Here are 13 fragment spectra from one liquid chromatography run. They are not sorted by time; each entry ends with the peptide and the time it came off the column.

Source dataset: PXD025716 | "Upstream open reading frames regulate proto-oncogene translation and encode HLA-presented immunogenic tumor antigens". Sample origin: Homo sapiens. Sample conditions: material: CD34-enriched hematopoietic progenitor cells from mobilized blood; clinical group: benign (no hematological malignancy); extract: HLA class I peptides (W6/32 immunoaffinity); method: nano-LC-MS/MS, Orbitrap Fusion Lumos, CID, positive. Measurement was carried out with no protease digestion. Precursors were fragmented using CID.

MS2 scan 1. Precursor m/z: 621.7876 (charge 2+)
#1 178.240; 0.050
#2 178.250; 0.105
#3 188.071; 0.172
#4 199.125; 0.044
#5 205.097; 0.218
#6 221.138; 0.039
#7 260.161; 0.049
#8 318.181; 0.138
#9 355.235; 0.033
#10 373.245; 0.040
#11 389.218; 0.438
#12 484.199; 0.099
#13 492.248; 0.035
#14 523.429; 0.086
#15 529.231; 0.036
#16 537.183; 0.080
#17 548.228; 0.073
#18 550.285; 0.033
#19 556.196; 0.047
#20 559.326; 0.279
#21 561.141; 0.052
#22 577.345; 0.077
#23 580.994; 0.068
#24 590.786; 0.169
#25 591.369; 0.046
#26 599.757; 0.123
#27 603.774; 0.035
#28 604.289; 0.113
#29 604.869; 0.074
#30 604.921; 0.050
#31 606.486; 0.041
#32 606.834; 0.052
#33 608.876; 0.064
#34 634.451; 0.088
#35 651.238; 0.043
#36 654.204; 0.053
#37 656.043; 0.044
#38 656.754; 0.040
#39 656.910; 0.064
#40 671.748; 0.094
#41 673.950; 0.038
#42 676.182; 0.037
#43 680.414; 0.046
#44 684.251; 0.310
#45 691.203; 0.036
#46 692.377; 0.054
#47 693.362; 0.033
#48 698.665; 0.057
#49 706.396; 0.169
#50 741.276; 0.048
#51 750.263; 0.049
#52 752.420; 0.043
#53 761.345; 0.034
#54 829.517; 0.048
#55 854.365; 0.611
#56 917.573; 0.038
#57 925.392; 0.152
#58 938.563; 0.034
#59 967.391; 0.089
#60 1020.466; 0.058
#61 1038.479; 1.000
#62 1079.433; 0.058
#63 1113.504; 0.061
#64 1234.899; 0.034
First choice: EEDYFGLAIW (confidence 99%)
Fragment annotation:
mz,ion
205.097,y1
318.181,y2
355.235,int GLAI
389.218,y3
537.183,b4
559.326,y5
684.251,b5
706.396,y6
741.276,b6
854.365,b7
925.392,b8
1020.466,b9-H2O
1038.479,b9
Eluted at 103.2 min

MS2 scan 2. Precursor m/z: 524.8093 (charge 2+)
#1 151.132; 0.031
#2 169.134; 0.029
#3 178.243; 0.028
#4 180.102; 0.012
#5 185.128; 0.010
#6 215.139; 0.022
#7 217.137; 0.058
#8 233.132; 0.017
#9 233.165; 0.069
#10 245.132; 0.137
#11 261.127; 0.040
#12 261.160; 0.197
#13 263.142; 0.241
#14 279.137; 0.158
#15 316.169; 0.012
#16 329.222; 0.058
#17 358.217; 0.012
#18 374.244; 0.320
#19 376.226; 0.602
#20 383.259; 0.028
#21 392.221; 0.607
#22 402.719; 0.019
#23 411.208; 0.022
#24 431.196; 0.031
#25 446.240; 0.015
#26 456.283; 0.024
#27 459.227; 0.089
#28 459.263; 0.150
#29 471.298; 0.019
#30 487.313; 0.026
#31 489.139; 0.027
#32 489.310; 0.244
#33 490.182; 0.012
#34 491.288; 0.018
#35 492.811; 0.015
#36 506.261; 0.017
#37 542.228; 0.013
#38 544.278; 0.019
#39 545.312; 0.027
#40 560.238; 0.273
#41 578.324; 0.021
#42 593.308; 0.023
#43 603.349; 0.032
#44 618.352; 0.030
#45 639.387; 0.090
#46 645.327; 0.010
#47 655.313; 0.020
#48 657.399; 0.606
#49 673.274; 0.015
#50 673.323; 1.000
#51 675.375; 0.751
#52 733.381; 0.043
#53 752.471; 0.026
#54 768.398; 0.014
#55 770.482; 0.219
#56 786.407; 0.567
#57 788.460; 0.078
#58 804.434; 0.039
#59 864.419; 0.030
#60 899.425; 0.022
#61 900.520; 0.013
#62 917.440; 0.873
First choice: FLLPSVIM[Oxidation]I (confidence 99%)
Fragment annotation:
mz,ion
215.139,y2-CH4SO
233.165,a2
261.127,y2-H2O
261.160,b2
279.137,y2
374.244,b3
392.221,y3
471.298,b4
491.288,y4
492.811,prec-CH4SO^2+
544.278,int PSVIM[Oxidation]
578.324,y5
639.387,b6-H2O
657.399,b6
675.375,y6
752.471,b7-H2O
770.482,b7
788.460,y7
Likely co-fragmented peptide: ALMDEILML [z=2] - b2 185.128, y2 263.142, b3 316.169, y3 376.226, b4 431.196, y4 489.310, b5 560.238, y5 618.352, b6 673.323, y6 733.381, b7 786.407, y7 864.419
Eluted at 103.0 min

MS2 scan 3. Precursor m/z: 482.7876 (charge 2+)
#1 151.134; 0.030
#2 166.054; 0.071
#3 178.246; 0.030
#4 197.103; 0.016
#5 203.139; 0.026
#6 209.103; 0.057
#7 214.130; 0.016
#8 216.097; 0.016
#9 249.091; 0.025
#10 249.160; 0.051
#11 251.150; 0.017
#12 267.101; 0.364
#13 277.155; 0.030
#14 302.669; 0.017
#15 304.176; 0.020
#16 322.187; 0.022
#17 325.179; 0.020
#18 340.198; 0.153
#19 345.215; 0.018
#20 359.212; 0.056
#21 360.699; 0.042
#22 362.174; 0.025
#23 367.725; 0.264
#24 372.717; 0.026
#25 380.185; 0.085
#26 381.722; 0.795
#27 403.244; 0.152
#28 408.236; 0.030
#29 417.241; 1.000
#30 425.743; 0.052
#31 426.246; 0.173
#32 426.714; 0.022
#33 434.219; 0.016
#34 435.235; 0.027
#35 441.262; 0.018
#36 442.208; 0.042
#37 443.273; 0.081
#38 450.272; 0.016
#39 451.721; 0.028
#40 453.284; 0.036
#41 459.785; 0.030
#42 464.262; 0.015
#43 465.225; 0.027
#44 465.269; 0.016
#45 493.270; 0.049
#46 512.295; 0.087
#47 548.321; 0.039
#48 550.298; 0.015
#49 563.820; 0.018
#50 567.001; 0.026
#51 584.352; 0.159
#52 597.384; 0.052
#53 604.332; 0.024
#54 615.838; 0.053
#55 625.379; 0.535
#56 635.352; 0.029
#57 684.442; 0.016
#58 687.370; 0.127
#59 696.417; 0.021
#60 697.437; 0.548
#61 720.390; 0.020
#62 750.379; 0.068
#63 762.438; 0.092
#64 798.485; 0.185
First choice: GRNALIHAL (confidence 99%)
Fragment annotation:
mz,ion
197.103,b2-NH3
203.139,y2
209.103,int HA
214.130,b2
251.150,int IH
322.187,y3-H2O
340.198,y3
372.717,b7-H2O^2+
381.722,b7^2+
408.236,b8-H2O^2+
417.241,b8^2+
453.284,y4
512.295,b5
597.384,a6
625.379,b6
762.438,b7
Eluted at 29.9 min

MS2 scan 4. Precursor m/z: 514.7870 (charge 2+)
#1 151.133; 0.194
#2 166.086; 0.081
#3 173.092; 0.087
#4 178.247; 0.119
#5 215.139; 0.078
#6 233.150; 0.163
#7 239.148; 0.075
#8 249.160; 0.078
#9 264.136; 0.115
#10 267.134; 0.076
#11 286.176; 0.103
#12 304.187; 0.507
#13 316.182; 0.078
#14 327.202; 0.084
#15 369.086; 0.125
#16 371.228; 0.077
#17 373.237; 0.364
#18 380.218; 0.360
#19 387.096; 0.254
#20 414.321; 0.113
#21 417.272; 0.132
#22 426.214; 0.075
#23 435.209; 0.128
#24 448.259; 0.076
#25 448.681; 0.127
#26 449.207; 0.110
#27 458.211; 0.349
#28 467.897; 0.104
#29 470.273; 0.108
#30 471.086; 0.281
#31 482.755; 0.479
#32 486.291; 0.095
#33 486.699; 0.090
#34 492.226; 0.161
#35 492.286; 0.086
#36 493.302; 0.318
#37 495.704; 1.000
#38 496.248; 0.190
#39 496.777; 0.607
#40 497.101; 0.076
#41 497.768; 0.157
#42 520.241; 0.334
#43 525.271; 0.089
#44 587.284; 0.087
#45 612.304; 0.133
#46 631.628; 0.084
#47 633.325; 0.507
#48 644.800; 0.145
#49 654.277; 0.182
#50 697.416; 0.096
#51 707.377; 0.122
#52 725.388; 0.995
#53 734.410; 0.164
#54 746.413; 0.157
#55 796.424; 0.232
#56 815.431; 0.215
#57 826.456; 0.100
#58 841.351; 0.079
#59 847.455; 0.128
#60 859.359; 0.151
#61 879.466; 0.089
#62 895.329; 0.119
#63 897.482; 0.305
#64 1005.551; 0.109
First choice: LYTFSLATL (confidence 99%)
Fragment annotation:
mz,ion
215.139,y2-H2O
233.150,y2
249.160,a2
286.176,y3-H2O
304.187,y3
417.272,y4
486.291,y5-H2O
525.271,b4
612.304,b5
707.377,b6-H2O
725.388,b6
734.410,y7-H2O
796.424,b7
879.466,b8-H2O
Eluted at 89.1 min

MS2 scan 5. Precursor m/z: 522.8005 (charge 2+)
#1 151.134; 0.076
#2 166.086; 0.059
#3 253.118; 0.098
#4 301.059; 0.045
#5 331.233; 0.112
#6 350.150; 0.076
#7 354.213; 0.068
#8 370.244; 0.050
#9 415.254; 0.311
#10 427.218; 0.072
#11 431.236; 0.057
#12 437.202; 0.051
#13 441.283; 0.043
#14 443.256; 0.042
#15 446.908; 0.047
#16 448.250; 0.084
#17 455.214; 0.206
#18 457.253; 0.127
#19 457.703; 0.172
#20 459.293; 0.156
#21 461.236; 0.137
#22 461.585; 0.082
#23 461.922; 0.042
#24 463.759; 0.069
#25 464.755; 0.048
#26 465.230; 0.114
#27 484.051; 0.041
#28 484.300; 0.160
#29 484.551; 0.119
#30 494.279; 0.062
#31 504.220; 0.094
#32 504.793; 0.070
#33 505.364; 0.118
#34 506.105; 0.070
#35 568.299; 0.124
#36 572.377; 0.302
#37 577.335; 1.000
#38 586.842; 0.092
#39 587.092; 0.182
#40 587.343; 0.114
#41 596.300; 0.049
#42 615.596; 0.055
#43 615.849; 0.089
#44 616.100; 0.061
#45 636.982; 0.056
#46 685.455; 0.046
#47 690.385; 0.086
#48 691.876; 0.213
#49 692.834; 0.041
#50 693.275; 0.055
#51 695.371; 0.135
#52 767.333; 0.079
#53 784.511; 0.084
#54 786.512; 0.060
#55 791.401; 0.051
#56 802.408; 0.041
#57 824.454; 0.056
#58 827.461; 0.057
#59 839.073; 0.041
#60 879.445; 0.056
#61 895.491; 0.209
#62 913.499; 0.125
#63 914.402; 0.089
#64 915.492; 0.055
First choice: EETIIQKAI (confidence 99%)
Fragment annotation:
mz,ion
331.233,y3
370.244,int IQK
441.283,y4-H2O
448.250,b8-H2O^2+
455.214,b4-H2O
457.253,b8^2+
459.293,y4
568.299,b5-H2O
572.377,y5
685.455,y6
786.512,y7
824.454,b7-H2O
895.491,b8-H2O
913.499,b8
Eluted at 45.9 min

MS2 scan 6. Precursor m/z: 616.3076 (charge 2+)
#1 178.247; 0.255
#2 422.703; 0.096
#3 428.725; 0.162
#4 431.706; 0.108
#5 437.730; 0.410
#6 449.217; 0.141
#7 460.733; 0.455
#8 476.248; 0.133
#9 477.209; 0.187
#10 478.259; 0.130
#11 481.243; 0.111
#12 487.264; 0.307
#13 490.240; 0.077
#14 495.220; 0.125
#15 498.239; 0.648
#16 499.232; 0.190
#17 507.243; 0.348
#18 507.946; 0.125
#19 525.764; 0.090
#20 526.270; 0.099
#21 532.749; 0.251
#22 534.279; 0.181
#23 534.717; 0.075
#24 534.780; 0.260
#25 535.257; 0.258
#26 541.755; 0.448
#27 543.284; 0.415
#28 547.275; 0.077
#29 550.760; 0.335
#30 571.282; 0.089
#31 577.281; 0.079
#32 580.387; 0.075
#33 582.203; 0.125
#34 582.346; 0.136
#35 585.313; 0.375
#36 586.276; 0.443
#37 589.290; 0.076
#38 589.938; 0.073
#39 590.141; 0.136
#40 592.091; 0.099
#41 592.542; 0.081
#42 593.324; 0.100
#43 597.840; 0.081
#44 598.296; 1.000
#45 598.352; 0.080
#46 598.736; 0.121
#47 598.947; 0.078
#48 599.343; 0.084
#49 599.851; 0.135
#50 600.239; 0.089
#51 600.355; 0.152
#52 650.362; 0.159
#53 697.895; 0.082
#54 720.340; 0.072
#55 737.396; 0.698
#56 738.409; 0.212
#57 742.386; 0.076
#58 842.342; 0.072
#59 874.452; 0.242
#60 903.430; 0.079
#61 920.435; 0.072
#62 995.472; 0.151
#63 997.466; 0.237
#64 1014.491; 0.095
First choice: EEVHSRFQSL (confidence 99%)
Fragment annotation:
mz,ion
428.725,y7-H2O^2+
437.730,y7^2+
476.248,y4-H2O
477.209,b4-H2O
478.259,y8-H2O^2+
487.264,y8^2+
495.220,b4
498.239,b8-H2O^2+
507.243,b8^2+
541.755,b9-H2O^2+
550.760,b9^2+
650.362,y5
720.340,b6-H2O
737.396,y6
874.452,y7
995.472,b8-H2O
Eluted at 28.7 min

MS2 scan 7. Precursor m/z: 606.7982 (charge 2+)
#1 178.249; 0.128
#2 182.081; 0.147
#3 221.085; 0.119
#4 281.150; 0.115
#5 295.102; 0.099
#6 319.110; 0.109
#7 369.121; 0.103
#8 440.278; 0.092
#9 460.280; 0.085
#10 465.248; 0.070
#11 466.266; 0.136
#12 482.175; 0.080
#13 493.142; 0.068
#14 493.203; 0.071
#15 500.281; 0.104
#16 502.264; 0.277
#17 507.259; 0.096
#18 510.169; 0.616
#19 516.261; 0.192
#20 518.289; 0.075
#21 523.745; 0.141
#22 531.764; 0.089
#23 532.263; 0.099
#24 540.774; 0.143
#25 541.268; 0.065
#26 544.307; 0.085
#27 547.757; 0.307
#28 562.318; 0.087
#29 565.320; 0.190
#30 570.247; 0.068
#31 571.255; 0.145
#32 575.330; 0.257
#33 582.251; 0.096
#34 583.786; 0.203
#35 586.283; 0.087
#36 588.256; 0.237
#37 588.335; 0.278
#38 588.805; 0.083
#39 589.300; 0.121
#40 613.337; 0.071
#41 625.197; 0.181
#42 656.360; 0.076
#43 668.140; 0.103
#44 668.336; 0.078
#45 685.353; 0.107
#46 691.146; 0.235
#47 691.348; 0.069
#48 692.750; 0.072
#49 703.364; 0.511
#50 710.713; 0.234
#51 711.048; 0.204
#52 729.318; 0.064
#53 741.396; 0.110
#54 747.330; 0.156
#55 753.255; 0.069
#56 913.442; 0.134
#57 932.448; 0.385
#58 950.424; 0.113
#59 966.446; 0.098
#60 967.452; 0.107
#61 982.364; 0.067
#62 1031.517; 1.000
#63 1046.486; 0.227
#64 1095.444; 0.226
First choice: GELGDGAFGKVY (confidence 99%)
Fragment annotation:
mz,ion
182.081,y1
281.150,y2
466.266,y4
507.259,b11-H2O^2+
516.261,b11^2+
582.251,b7-H2O
613.337,y5
729.318,b8-H2O
741.396,y7
747.330,b8
913.442,y9
932.448,b10
1031.517,b11
Eluted at 52.8 min

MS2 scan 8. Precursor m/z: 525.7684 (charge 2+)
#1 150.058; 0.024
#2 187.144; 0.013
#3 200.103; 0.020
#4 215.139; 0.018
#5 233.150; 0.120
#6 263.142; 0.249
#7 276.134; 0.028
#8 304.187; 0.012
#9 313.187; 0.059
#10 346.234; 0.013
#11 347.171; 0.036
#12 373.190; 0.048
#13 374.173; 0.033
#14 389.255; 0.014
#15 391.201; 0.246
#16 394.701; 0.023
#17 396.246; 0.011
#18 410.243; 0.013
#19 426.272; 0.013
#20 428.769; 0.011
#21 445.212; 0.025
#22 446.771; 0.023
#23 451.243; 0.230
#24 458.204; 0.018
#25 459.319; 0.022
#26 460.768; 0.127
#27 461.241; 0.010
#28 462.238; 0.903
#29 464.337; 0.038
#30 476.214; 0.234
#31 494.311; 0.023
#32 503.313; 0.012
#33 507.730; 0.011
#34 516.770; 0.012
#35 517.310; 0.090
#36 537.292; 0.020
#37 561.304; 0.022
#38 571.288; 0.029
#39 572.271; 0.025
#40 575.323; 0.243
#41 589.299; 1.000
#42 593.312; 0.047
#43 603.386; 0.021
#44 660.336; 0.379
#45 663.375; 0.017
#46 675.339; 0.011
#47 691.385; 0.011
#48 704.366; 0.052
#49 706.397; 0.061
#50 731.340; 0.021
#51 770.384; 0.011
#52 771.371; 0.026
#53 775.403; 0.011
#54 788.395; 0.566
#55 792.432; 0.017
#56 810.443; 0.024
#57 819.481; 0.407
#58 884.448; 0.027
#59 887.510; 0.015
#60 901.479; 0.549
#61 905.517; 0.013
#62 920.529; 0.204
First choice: FQAEIAQLM (confidence 99%)
Fragment annotation:
mz,ion
150.058,y1
200.103,int QA
263.142,y2
276.134,b2
313.187,int IAQ
347.171,b3
373.190,y3-H2O
374.173,y3-NH3
391.201,y3
426.272,int IAQL
445.212,y4-NH3
458.204,b4-H2O
462.238,y4
476.214,b4
561.304,a5
571.288,b5-H2O
572.271,b5-NH3
575.323,y5
589.299,b5
660.336,b6
704.366,y6
770.384,b7-H2O
771.371,b7-NH3
775.403,y7
788.395,b7
884.448,b8-NH3
901.479,b8
Likely co-fragmented peptide: KLFGM[Oxidation]IITI [z=2] - y2 233.150, y3 346.234, b3 389.255, y4 459.319, b5 593.312, y6 663.375, b6 706.397, y7 810.443, b7 819.481, b8 920.529
Eluted at 74.6 min

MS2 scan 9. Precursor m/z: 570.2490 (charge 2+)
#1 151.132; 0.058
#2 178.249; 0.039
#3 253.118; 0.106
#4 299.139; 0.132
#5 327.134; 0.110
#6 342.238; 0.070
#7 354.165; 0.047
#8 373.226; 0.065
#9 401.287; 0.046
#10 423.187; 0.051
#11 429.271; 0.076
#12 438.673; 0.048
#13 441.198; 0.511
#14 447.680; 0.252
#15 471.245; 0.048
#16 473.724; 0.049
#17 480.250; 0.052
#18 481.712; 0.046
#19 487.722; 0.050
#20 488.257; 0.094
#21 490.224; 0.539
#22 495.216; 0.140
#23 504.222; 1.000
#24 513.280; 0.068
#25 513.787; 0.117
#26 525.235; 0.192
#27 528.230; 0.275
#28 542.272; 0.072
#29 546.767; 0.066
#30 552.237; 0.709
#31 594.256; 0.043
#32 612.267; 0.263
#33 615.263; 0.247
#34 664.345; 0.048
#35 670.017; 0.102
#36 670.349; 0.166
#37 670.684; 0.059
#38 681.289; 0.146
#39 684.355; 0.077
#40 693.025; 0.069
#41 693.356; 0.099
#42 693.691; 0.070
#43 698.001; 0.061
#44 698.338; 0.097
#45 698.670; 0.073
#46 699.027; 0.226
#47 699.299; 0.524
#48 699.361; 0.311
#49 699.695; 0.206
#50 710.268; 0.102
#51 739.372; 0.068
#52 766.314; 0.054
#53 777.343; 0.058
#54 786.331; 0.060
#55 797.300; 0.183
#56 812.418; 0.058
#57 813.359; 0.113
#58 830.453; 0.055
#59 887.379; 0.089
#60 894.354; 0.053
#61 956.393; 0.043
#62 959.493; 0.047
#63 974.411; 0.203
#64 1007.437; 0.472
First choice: YYPTSSSTSF (confidence 99%)
Fragment annotation:
mz,ion
253.118,y2
299.139,a2
327.134,b2
354.165,y3
423.187,y4-H2O
441.198,y4
525.235,b4
528.230,y5
594.256,b5-H2O
612.267,b5
615.263,y6
681.289,b6-H2O
699.299,b6
786.331,b7
813.359,y8
887.379,b8
956.393,b9-H2O
974.411,b9
Eluted at 48.0 min

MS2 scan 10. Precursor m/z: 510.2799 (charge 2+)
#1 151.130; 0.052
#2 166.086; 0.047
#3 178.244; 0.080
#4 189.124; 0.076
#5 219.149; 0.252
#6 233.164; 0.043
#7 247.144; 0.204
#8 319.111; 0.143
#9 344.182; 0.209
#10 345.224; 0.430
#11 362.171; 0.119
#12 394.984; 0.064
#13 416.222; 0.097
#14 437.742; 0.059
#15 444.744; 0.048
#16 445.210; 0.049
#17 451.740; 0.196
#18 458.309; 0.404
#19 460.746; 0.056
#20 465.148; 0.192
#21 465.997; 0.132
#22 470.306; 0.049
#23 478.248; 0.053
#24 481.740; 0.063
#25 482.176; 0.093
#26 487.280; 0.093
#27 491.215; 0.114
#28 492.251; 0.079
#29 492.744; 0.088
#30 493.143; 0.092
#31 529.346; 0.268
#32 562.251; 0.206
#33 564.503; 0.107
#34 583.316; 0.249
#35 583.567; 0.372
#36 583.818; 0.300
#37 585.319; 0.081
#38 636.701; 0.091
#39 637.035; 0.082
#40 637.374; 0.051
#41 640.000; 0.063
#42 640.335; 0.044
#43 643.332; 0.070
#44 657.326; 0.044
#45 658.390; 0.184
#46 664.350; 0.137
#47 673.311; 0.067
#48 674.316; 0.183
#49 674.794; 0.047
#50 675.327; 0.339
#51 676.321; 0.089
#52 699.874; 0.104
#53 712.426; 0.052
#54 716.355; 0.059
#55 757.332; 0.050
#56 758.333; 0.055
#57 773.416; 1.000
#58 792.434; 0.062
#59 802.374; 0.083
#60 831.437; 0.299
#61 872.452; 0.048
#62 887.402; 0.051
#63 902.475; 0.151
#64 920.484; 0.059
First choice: VFDEAIRAV (confidence 99%)
Fragment annotation:
mz,ion
189.124,y2
219.149,a2
247.144,b2
345.224,y3
362.171,b3
416.222,b7^2+
451.740,b8^2+
458.309,y4
460.746,y8^2+
491.215,b4
529.346,y5
562.251,b5
657.326,b6-H2O
658.390,y6
773.416,y7
831.437,b7
902.475,b8
920.484,y8
Eluted at 52.6 min

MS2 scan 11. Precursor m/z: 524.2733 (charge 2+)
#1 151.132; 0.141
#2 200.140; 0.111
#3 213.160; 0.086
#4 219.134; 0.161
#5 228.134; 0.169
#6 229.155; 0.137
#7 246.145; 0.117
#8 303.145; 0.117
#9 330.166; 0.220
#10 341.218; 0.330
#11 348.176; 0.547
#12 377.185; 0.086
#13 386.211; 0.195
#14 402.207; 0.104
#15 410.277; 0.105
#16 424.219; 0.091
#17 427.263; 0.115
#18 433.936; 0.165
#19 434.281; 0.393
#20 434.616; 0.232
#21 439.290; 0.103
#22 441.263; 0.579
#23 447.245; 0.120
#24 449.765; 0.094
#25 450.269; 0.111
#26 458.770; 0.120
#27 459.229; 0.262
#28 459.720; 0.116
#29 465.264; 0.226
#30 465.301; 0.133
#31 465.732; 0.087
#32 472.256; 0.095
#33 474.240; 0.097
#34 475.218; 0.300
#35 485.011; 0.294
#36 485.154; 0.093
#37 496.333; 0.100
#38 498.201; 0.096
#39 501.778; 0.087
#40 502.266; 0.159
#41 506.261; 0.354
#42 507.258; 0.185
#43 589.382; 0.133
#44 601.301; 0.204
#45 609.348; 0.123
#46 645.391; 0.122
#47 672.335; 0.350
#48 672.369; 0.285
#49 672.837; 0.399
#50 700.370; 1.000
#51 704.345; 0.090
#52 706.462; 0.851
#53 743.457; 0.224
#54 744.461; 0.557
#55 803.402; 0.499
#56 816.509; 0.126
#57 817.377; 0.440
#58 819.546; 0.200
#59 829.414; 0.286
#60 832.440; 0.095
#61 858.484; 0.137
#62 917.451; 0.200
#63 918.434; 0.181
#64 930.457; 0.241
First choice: IVMQEVETV (confidence 99%)
Fragment annotation:
mz,ion
213.160,b2
219.134,y2
330.166,y3-H2O
348.176,y3
447.245,y4
472.256,b4
601.301,b5
700.370,b6
704.345,y6
817.377,y7-H2O
829.414,b7
930.457,b8
Likely co-fragmented peptide: NLLPKLHIV [z=2] - b2 228.134, b3 341.218, y6 706.462, b7 816.509, y7 819.546
Eluted at 55.4 min

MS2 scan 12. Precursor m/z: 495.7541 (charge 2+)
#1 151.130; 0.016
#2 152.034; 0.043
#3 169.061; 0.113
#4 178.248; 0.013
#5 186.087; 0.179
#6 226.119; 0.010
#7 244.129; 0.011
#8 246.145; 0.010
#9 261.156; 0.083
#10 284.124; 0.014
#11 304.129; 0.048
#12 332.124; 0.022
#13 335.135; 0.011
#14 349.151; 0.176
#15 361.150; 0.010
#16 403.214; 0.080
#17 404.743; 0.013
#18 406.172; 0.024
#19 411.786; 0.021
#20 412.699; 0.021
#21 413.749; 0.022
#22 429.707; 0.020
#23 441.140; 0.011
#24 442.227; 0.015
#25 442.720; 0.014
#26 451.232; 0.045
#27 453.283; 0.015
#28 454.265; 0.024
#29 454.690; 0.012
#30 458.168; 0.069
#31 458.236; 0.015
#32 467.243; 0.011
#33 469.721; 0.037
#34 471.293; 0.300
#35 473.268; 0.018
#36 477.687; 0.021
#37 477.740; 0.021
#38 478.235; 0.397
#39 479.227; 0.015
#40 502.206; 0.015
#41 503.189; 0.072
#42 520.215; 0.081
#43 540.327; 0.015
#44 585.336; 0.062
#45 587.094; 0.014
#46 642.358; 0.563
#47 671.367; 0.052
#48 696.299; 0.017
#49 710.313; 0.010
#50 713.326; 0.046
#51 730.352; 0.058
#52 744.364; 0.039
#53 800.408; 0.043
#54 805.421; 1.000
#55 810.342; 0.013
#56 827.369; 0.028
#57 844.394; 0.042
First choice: GQYGNPLNK (confidence 99%)
Fragment annotation:
mz,ion
169.061,b2-NH3
186.087,b2
244.129,y2-NH3
261.156,y2
332.124,b3-NH3
335.135,int YGN
349.151,b3
403.214,y7^2+
406.172,b4
453.283,y4-H2O
454.265,y4-NH3
467.243,y8^2+
471.293,y4
502.206,b5-H2O
503.189,b5-NH3
520.215,b5
585.336,y5
642.358,y6
713.326,b7-NH3
730.352,b7
805.421,y7
827.369,b8-NH3
844.394,b8
Eluted at 21.4 min

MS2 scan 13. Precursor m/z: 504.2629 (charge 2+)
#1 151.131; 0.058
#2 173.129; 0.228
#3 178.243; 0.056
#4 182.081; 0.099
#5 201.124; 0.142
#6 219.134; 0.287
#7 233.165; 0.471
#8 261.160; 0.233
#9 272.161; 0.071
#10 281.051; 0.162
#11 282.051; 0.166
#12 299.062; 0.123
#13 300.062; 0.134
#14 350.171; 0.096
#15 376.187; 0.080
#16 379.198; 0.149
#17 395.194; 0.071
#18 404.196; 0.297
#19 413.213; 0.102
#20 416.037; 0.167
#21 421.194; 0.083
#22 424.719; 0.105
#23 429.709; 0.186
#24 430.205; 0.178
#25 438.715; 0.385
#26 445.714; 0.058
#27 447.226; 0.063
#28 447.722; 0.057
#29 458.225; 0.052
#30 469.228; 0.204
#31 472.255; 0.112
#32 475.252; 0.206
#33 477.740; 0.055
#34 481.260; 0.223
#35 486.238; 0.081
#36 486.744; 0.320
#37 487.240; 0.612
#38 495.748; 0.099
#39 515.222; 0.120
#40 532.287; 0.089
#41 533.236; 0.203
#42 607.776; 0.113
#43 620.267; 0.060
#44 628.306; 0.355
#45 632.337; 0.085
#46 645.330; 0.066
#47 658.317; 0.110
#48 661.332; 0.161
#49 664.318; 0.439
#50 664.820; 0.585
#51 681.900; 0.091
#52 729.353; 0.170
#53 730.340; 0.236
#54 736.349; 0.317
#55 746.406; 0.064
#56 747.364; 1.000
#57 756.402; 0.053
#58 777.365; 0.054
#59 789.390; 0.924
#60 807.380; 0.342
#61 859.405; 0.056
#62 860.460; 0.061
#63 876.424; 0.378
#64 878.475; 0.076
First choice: FLDREQSI (confidence 99%)
Fragment annotation:
mz,ion
201.124,y2-H2O
219.134,y2
233.165,a2
261.160,b2
376.187,b3
395.194,b6^2+
429.709,b7-H2O^2+
430.205,b7-NH3^2+
438.715,b7^2+
458.225,y4-H2O
495.748,prec-NH3^2+
532.287,b4
632.337,y5
661.332,b5
729.353,y6-H2O
730.340,y6-NH3
747.364,y6
789.390,b6
876.424,b7
Eluted at 37.1 min